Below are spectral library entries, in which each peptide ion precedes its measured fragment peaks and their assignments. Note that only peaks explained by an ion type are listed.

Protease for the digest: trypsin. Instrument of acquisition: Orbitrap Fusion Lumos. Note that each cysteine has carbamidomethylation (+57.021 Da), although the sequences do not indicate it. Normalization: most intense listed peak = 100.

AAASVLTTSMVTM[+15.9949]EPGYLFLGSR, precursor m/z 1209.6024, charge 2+
143.081	8	b2
175.118	36	y1
214.117	8	b3
283.138	31	b4-H2O
319.171	15	y3
382.206	22	b5-H2O
400.214	13	b5
432.257	12	y4
495.292	10	b6-H2O
579.325	14	y5
692.397	12	y6
1009.545	100	y9
1138.594	17	y10
1322.670	59	y12-CH4SO
1386.682	17	y12
1421.737	30	y13-CH4SO
1552.786	23	y14-CH4SO
1639.806	14	y15-CH4SO
1841.914	10	y17-CH4SO
Estimated probability: 90%
Close rivals: AAASVLTTSM[+15.9949]VTMEPGYLFLGSR 10%

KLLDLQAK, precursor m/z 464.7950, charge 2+
101.071	7	Imm-Q
129.102	100	y1-H2O
130.086	8	y1-NH3
147.113	16	y1
218.149	21	y2
224.176	7	b2-H2O
242.185	7	b2
328.198	8	y3-H2O
329.181	10	y3-NH3
342.202	14	int. LLD
346.208	10	y3
357.178	13	int. DLQ
459.290	20	y4
574.319	24	y5
687.403	83	y6
800.486	61	y7
Estimated probability: 99%

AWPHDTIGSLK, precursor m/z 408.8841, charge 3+
110.071	45	Imm-H
129.102	28	y1-H2O
130.086	27	y1-NH3
147.113	42	y1
159.092	30	Imm-W
230.128	63	a2
258.122	25	b2
260.196	10	y2
350.144	11	int. PHD
354.140	13	int. HDT
404.250	28	y4
618.378	26	y6
733.408	64	y7
852.453	12	y8-H2O
870.466	100	y8
967.519	34	y9
Estimated probability: 99%

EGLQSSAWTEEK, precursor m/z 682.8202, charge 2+
101.071	14	Imm-Q
129.102	8	y1-H2O
147.113	8	y1
159.091	10	Imm-W
169.061	11	b2-H2O
187.071	28	b2
242.150	11	int. LQ
258.145	11	y2-H2O
276.155	18	y2
282.144	18	b3-H2O
299.171	16	int. GLQ
300.154	7	b3
387.188	13	y3-H2O
405.197	11	y3
410.202	11	b4-H2O
488.233	5	y4-H2O
497.230	7	b5-H2O
506.244	44	y4
524.236	10	y9-H2O++
692.324	30	y5
763.359	27	y6
850.392	46	y7
937.423	100	y8
1047.469	6	y9-H2O
1048.455	34	y9-NH3
1065.483	23	y9
Estimated probability: 99%